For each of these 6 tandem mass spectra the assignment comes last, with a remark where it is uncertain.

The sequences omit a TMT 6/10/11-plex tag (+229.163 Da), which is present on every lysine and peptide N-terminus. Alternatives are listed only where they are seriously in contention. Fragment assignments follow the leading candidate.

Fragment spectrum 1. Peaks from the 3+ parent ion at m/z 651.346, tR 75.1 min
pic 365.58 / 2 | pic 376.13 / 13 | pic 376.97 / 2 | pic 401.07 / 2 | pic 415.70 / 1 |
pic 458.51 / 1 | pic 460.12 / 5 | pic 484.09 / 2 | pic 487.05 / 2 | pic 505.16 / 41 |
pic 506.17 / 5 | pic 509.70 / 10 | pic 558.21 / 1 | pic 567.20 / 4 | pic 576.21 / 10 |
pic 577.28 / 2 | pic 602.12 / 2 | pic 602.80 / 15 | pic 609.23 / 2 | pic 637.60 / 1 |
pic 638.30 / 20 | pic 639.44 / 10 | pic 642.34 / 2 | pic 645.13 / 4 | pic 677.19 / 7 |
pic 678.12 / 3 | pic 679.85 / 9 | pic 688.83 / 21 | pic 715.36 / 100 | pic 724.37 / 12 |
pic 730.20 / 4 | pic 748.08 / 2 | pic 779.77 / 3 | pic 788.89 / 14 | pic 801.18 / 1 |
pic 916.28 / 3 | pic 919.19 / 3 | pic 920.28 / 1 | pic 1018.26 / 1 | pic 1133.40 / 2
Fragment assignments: 376.13 y1 +K, 505.16 y2 +E, 576.21 y3 +A, 677.19 y4 +T, 919.19 b7, 460.12 b7(2+), 509.70 b8(2+) +V, 1133.40 b9 +D, 567.20 b9(2+), 602.80 b10(2+) +A, 638.30 b11(2+) +A, 688.83 b12(2+) +T, 724.37 b13(2+) +A, 788.89 b14(2+) +E, 730.20 y5-H2O, 916.28 y7-H2O, 679.85 b12-H2O(2+), 715.36 b13-H2O(2+), 779.77 b14-H2O(2+), 376.97 y1 isotope, 506.17 y2 isotope, 577.28 y3 isotope, 678.12 y4 isotope, 920.28 b7 isotope
Call: GETTTEAVDAATAEK
Confidence: very strong, 99%
Calculated monoisotopic mass: 1951.0152 Da; Source protein: Immunoglobulin G-binding protein G (spg, P06654)

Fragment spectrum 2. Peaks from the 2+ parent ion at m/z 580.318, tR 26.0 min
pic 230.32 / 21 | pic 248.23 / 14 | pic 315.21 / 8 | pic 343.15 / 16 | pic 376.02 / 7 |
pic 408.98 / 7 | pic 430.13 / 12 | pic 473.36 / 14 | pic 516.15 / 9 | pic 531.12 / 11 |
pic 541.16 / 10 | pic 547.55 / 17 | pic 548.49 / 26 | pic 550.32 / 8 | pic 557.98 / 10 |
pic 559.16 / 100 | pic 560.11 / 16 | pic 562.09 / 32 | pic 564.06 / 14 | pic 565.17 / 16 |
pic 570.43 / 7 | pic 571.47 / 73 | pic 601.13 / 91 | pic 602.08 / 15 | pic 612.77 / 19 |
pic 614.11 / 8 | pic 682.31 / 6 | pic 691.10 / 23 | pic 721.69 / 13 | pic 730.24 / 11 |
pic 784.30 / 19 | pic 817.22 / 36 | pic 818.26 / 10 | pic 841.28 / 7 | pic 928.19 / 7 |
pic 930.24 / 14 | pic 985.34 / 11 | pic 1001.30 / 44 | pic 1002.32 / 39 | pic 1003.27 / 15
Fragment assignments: 376.02 y4, 601.13 y6 +PQ, 730.24 y7 +E, 817.22 y8 +S, 408.98 y8(2+), 343.15 b1 +L, 430.13 b2 +S, 559.16 b3 +E, 784.30 b5 +PQ, 841.28 b6 +G, 928.19 b7 +S, 985.34 b8 +G, 541.16 b3-H2O, 315.21 a1, 531.12 a3, 571.47 precursor-H2O(2+), 560.11 b3 isotope, 602.08 y6 isotope, 818.26 y8 isotope
Call: LSEPQGSGR
Confidence: very strong, 99%
Calculated monoisotopic mass: 1158.6196 Da; Source protein: Holliday junction recognition protein (HJURP, Q8NCD3)

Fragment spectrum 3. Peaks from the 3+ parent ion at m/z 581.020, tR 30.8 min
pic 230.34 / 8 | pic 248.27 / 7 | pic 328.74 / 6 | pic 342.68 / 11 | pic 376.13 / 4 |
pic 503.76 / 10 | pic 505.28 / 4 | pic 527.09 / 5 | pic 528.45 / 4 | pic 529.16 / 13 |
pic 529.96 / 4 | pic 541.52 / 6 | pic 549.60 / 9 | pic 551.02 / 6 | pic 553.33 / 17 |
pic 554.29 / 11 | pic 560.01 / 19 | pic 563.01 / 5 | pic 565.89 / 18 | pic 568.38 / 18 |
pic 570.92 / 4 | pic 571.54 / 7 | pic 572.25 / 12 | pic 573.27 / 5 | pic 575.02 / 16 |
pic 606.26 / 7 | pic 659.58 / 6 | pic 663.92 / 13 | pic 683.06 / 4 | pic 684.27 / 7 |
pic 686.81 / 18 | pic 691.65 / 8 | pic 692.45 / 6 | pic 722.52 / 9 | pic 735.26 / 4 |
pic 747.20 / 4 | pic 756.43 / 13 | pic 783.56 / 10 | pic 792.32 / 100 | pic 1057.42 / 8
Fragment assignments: none
Call: not identified

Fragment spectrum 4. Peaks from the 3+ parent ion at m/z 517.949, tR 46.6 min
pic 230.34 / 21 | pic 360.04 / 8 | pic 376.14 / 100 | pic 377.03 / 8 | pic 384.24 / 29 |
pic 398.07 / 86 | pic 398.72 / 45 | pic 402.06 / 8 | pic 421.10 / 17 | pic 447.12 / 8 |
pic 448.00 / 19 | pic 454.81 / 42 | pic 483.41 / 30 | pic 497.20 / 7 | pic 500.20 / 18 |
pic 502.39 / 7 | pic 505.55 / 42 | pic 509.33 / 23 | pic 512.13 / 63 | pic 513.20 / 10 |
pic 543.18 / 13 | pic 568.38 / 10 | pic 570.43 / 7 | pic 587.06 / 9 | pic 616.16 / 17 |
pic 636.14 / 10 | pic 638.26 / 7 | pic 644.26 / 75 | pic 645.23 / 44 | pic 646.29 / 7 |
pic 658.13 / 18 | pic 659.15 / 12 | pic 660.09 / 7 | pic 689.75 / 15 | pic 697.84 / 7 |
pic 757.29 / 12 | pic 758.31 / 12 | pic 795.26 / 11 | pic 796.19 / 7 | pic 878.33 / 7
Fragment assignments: 644.26 y6, 757.29 y7 +I, 448.00 y8(2+) +H, 505.55 y9(2+) +D, 543.18 b3 +SPE, 658.13 b4 +D, 795.26 b5 +H, 398.07 b5(2+), 454.81 b6(2+) +I, 483.41 b7(2+) +G, 568.38 b9(2+) +AV, 689.75 b11(2+) +LE, 512.13 precursor-H2O(3+), 796.19 b5 isotope
Call: SPEDHIGAVLER
Confidence: strong, 90%
Calculated monoisotopic mass: 1550.8256 Da; Source protein: Nucleolar GTP-binding protein 2 (GNL2, Q13823)

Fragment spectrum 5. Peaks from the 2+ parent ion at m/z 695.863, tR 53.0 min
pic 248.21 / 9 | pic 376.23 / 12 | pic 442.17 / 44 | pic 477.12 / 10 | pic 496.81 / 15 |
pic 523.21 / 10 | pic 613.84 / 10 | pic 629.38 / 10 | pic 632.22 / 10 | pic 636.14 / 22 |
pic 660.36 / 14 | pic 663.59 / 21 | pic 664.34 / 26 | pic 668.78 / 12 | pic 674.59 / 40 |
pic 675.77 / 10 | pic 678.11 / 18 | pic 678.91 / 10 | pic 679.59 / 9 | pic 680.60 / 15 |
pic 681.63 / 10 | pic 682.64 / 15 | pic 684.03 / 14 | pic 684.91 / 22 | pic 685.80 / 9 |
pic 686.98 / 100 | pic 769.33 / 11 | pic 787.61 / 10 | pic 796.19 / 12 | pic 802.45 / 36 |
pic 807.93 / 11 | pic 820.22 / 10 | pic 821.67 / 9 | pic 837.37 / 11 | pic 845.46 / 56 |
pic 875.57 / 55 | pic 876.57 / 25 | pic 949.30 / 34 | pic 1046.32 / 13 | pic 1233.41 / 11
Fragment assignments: 442.17 y4, 636.14 b4, 820.22 b6 +PS, 949.30 b7 +E, 1046.32 b8 or y10, 686.98 precursor-H2O(2+)
Call: DGSFPSEPGLR
Confidence: very weak, 30%

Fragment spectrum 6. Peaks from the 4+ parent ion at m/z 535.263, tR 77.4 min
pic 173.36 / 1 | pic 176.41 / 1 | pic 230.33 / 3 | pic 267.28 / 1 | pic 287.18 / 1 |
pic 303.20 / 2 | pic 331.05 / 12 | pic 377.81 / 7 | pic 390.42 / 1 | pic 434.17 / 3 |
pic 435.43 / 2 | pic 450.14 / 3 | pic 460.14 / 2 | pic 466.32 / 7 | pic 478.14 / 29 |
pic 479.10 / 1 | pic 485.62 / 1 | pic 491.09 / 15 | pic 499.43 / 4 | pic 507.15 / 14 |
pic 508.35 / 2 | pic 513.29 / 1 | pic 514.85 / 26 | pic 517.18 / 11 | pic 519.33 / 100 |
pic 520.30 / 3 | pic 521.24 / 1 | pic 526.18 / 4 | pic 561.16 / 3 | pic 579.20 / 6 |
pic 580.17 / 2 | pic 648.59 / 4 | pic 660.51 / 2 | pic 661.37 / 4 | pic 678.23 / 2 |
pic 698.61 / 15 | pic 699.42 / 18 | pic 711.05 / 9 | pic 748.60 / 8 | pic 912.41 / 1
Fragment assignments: none
Call: unassigned

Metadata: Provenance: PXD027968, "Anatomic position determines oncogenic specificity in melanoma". The sample was sourced from Homo sapiens. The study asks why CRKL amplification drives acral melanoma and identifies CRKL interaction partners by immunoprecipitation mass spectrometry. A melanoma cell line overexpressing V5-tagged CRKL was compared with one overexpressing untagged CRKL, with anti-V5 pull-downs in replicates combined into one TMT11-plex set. Sample details: strain: WM3918; material: melanoma cells; genotype: CRKL overexpression; extract: anti-V5 immunoprecipitation; multiplexed groups: V5-tagged CRKL bait (6 replicates) and untagged CRKL control (5 replicates). enzyme=trypsin. Setup: Orbitrap Fusion Lumos, CID. The fragment scans are low resolution (about ±0.5 m/z).